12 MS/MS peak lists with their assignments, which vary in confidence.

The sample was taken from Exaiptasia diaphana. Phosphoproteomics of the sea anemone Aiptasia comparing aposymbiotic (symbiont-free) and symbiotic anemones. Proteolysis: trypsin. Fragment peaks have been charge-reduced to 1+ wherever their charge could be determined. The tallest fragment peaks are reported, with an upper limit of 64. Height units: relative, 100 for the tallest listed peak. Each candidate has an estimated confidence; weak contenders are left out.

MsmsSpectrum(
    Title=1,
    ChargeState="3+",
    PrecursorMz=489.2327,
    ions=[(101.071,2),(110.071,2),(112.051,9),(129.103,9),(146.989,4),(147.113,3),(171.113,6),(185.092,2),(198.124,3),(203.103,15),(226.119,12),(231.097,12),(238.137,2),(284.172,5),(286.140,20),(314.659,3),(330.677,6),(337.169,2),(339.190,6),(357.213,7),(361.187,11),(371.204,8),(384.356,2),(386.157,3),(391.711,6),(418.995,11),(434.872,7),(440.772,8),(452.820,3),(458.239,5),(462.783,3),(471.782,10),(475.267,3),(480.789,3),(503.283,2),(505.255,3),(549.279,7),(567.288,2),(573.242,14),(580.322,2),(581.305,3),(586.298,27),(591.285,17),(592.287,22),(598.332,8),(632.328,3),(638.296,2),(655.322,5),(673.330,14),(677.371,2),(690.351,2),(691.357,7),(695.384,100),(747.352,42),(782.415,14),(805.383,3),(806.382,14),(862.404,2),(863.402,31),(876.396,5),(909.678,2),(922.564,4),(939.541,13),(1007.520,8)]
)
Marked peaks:
147.113	y1
284.172	y2
371.204	y3
598.332	y5
695.384	y6
782.415	y7
391.711	y7 2+
1007.520	y9
386.157	b6 2+
129.103	y1-H2O
580.322	y5-H2O
581.305	y5-NH3
677.371	y6-H2O
339.190	y6-H2O 2+
198.124	b2-H3PO4
361.187	b3-H3PO4
458.239	b4-H3PO4
586.298	b5-H3PO4
673.330	b6-H3PO4
337.169	b6-H3PO4 2+
549.279	int(PQVSH)
101.071	imm Q
110.071	imm H
Ranked matches:
1) KS[Phospho]YPQSPQVSHK | 0.99
Elemental formula: C61H97N18O22P

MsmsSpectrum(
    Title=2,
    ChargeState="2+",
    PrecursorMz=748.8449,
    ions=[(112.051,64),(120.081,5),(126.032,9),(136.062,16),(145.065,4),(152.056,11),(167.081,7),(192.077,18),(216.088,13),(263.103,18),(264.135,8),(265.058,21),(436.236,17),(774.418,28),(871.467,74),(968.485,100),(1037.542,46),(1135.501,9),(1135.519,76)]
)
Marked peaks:
774.418	y7
871.467	y8
436.236	y8 2+
1135.519	y10
263.103	b2
1037.542	y10-H3PO4
265.058	int(PS[Phospho])
120.081	imm F
Ranked matches:
1) FDVPS[Phospho]PPPQFSAK | 0.90
Elemental formula: C67H98N15O22P
Protein's organism: Exaiptasia diaphana

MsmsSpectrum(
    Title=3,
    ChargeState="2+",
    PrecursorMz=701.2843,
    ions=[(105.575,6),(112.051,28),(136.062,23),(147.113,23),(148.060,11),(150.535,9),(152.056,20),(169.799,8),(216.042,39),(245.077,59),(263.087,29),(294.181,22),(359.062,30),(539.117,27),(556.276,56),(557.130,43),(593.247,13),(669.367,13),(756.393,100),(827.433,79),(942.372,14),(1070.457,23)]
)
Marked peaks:
147.113	y1
294.181	y2
556.276	y4
669.367	y5
756.393	y6
827.433	y7
1070.457	y8
593.247	y9 2+
557.130	b4-H2O
359.062	int(DY[Phospho])
216.042	imm Y(ph)
Ranked matches:
1) ESDY[Phospho]ASIDFFK | 0.95
Elemental formula: C61H85N12O24P

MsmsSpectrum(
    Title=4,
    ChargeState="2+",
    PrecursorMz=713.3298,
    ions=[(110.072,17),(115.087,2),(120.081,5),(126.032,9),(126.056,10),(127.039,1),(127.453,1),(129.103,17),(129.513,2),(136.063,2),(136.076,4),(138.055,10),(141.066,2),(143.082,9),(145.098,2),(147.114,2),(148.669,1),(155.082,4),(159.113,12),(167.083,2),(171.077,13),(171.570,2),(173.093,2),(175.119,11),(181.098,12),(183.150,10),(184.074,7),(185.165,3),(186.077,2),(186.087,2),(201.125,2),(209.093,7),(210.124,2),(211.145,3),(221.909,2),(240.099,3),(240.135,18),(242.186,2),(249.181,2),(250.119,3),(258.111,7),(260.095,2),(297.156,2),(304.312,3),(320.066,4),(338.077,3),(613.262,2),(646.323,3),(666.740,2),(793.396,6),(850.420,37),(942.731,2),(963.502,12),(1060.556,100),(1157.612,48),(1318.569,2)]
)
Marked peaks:
175.119	y1
646.323	y5
793.396	y6
850.420	y7
963.502	y8
1060.556	y9
1157.612	y10
171.077	b2-H3PO4
183.150	int(PL-CO)
211.145	int(PL)
120.081	imm F
Ranked matches:
1) S[Phospho]TPPLGFNQTQR | 0.75
2) ST[Phospho]PPLGFNQTQR | 0.20
Positional isomers that this scan does not fully resolve.
Protein's organism: Exaiptasia diaphana

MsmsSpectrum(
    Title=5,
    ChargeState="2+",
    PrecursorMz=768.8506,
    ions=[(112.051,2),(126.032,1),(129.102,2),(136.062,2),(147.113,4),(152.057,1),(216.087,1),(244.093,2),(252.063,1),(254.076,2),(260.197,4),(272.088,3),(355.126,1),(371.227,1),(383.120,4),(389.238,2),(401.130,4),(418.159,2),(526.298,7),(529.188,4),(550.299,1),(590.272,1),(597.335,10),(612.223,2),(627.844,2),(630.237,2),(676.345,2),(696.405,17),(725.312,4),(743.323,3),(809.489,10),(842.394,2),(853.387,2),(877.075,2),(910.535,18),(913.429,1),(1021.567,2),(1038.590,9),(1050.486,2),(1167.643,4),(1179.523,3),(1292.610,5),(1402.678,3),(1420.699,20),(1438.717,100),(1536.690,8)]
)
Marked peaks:
147.113	y1
260.197	y2
389.238	y3
526.298	y4
597.335	y5
696.405	y6
809.489	y7
910.535	y8
1038.590	y9
1167.643	y10
627.844	y11 2+
129.102	y1-H2O
371.227	y3-H2O
1021.567	y9-NH3
272.088	b3-H3PO4
401.130	b4-H3PO4
529.188	b5-H3PO4
630.237	b6-H3PO4
743.323	b7-H3PO4
842.394	b8-H3PO4
913.429	b9-H3PO4
1050.486	b10-H3PO4
1179.523	b11-H3PO4
590.272	b11-H3PO4 2+
1292.610	b12-H3PO4
1536.690	parent
Ranked matches:
1) DS[Phospho]SEQTIVAHEIK | 0.95
2) DSS[Phospho]EQTIVAHEIK | 0.05
Positional isomers that this scan does not fully resolve.
Elemental formula: C61H102N17O27P
Protein's organism: Exaiptasia diaphana

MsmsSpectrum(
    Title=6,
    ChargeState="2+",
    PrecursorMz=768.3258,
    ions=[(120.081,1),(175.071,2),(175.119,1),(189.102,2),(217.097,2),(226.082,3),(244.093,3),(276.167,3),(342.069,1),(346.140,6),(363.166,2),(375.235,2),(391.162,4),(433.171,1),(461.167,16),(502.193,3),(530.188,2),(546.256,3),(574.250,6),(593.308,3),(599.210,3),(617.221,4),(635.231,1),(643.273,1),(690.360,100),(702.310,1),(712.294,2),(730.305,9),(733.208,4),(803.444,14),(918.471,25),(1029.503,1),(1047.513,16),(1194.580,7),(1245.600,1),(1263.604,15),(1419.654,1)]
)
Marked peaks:
175.119	y1
276.167	y2
375.235	y3
593.308	y5
690.360	y6
803.444	y7
918.471	y8
1047.513	y9
1194.580	y10
175.071	b2
342.069	b3
733.208	b6
1029.503	y9-H2O
1263.604	y11-H3PO4
244.093	b3-H3PO4
391.162	b4-H3PO4
635.231	b6-H3PO4
120.081	imm F
Ranked matches:
1) SSS[Phospho]FEDIPSMVTR | 0.98
Elemental formula: C61H99N16O26PS
Protein's organism: Exaiptasia diaphana

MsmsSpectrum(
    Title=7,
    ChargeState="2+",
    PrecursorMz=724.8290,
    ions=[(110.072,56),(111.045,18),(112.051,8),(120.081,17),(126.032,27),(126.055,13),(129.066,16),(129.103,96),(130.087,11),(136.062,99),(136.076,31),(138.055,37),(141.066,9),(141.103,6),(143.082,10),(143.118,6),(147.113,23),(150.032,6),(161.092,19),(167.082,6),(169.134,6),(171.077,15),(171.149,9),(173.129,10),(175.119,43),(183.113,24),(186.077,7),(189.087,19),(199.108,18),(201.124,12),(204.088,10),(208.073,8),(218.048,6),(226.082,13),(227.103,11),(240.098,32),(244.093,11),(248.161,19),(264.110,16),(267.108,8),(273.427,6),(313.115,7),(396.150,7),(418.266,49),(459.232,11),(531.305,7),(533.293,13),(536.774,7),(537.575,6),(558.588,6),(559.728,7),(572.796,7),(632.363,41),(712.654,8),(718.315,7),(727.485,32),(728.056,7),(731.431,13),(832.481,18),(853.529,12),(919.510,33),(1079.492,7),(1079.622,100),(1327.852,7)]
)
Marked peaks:
147.113	y1
248.161	y2
418.266	y4
533.293	y5
632.363	y6
731.431	y7
832.481	y8
919.510	y9
189.087	b2
129.103	y1-H2O
130.087	y1-NH3
171.077	b2-H2O
161.092	a2
Ranked matches:
1) TSSS[Phospho]SSTVVDGITK | 0.35
2) TSSSS[Phospho]STVVDGITK | 0.30
3) TSS[Phospho]SSSTVVDGITK | 0.30
Positional isomers that this scan does not fully resolve.
Protein's organism: Exaiptasia diaphana

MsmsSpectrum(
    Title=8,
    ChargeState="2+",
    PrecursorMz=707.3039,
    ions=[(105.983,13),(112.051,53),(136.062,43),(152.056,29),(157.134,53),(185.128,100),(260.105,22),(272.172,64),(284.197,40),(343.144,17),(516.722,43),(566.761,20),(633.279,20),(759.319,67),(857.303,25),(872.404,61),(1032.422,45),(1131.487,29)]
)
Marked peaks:
272.172	y2
633.279	y5
857.303	y7
185.128	b2
284.197	b3
759.319	y7-H3PO4
872.404	y8-H3PO4
516.722	y9-H3PO4 2+
157.134	a2
260.105	int(VC[Carbamidomethyl])
Ranked matches:
1) ALVC[Carbamidomethyl]LS[Phospho]GPPS[Phospho]PR | 0.99
Elemental formula: C54H94N16O22P2S
Protein's organism: Exaiptasia diaphana

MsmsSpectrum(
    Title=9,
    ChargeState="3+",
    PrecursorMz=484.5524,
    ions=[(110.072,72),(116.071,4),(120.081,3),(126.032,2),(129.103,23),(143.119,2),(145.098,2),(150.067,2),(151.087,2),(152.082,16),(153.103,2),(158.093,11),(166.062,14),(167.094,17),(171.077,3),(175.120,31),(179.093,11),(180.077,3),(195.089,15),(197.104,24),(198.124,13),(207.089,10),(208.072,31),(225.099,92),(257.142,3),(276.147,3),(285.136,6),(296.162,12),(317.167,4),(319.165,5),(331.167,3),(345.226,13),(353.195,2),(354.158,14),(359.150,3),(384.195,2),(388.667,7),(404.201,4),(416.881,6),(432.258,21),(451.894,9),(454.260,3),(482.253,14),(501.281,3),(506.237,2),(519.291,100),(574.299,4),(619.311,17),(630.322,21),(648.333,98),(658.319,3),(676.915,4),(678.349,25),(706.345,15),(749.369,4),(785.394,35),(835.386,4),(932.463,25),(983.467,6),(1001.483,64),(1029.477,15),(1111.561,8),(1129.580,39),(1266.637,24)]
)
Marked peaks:
175.120	y1
345.226	y3
432.258	y4
519.291	y5
648.333	y6
785.394	y7
932.463	y8
225.099	b2
353.195	b3
158.093	y1-NH3
501.281	y5-H2O
630.322	y6-H2O
384.195	y7-H2O 2+
1001.483	y9-H3PO4
1129.580	y10-H3PO4
1266.637	y11-H3PO4
207.089	b2-H2O
706.345	b6-H3PO4
835.386	b7-H3PO4
197.104	a2
451.894	parent-H3PO4 3+
257.142	int(FH-CO)
285.136	int(FH)
110.072	imm H
120.081	imm F
Ranked matches:
1) SHKS[Phospho]FHESSGIR | 0.99
Elemental formula: C58H91N20O22P

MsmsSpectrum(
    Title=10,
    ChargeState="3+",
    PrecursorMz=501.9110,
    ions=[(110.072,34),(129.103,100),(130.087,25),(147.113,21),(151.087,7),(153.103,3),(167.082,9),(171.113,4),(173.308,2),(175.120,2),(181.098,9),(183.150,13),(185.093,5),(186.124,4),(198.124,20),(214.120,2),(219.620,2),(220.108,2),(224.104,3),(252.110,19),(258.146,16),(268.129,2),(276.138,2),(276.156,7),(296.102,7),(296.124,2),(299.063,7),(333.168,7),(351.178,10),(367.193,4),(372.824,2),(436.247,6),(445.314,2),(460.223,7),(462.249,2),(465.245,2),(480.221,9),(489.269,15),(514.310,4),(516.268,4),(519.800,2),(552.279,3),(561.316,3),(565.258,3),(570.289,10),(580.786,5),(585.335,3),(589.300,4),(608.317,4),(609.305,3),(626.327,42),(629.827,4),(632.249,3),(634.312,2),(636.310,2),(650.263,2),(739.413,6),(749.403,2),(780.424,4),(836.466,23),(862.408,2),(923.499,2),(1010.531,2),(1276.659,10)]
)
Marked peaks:
147.113	y1
276.156	y2
489.269	y4
626.327	y5
739.413	y6
836.466	y7
923.499	y8
462.249	y8 2+
1010.531	y9
296.102	b2
565.258	b10 2+
129.103	y1-H2O
130.087	y1-NH3
258.146	y2-H2O
608.317	y5-H2O
609.305	y5-NH3
198.124	b2-H3PO4
570.289	b6-H3PO4
650.263	b6-H2O
780.424	b8-H3PO4
516.268	b10-H3PO4 2+
167.082	int(SP-H2O)
185.093	int(SP)
186.124	int(NV-CO)
214.120	int(NV)
252.110	int(HN)
351.178	int(HNV)
480.221	int(HNVE)
561.316	int(PIHNV)
110.072	imm H
Ranked matches:
1) KS[Phospho]PTSSPIHNVEK | 0.99
Elemental formula: C61H103N18O24P

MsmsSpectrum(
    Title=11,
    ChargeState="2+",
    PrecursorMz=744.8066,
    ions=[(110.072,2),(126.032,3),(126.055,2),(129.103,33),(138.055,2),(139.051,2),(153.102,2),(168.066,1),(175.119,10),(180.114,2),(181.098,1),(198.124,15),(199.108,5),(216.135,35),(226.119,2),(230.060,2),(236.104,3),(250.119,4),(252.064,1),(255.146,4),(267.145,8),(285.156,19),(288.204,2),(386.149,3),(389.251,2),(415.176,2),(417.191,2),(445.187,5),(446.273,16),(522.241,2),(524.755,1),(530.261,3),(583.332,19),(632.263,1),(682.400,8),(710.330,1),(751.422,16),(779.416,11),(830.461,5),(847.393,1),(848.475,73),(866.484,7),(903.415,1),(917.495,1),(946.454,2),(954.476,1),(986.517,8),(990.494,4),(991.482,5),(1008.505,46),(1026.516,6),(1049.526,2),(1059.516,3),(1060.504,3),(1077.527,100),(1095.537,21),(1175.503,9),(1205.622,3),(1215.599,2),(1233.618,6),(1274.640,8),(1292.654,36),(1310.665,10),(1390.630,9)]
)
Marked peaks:
175.119	y1
288.204	y2
389.251	y3
446.273	y4
583.332	y5
682.400	y6
946.454	y8
216.135	b2
751.422	y7-H3PO4
848.475	y8-H3PO4
1008.505	y9-H3PO4
1175.503	y10-H3PO4
198.124	b2-H2O
199.108	b2-NH3
285.156	b3-H3PO4
445.187	b4-H3PO4
110.072	imm H
Ranked matches:
1) SKS[Phospho]C[Carbamidomethyl]PS[Phospho]VHGTLR | 0.55
2) S[Phospho]KSC[Carbamidomethyl]PS[Phospho]VHGTLR | 0.40
Positional isomers that this scan does not fully resolve.
Protein's organism: Exaiptasia diaphana

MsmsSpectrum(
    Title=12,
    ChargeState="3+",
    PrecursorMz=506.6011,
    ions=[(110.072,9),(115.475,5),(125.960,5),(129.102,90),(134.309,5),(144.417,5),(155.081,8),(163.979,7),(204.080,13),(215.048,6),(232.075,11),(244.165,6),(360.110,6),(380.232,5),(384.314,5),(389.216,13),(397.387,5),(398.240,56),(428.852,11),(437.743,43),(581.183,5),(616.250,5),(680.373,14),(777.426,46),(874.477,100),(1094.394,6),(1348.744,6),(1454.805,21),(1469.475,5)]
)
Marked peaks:
244.165	y2
398.240	y4
680.373	y7
777.426	y8
389.216	y8 2+
874.477	y9
437.743	y9 2+
232.075	b2
129.102	y1-H2O
380.232	y4-H2O
204.080	a2
155.081	int(PG)
Ranked matches:
1) AC[Carbamidomethyl]QGVKPPGPQPGPK | 0.90
Elemental formula: C66H108N20O19S
Protein's organism: Exaiptasia diaphana